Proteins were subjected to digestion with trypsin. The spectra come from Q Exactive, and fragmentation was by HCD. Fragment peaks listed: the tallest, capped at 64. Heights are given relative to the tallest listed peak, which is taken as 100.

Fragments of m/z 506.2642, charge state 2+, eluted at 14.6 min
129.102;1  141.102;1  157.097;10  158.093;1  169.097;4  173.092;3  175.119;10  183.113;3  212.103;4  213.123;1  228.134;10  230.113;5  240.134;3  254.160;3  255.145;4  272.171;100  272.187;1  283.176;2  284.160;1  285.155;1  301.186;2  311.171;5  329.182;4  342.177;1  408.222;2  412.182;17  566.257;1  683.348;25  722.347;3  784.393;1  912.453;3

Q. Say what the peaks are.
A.
- a2, 129.102
- internal PA-28, 141.102
- b2, 157.097
- y1-17, 158.093
- internal PA, 169.097
- internal AT, 173.092
- y1, 175.119
- internal GAT-18, 212.103
- b3, 228.134
- internal GAT, 230.113
- internal PAA, 240.134
- y2-18, 254.160
- y2-17, 255.145
- y2, 272.171
- a4, 301.186
- b4-18, 311.171
- b4, 329.182
- y7^2, 342.177
- b5-18, 408.222
- internal PAAGD, 412.182
- y7, 683.348
- b9-18, 722.347
- y8, 784.393
- y10, 912.453

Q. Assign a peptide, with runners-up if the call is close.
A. VGATPAAGDPR (prob. 99%)

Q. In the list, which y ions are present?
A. y1, y2, y7, y8 and y10.

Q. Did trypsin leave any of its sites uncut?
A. The peptide contains none.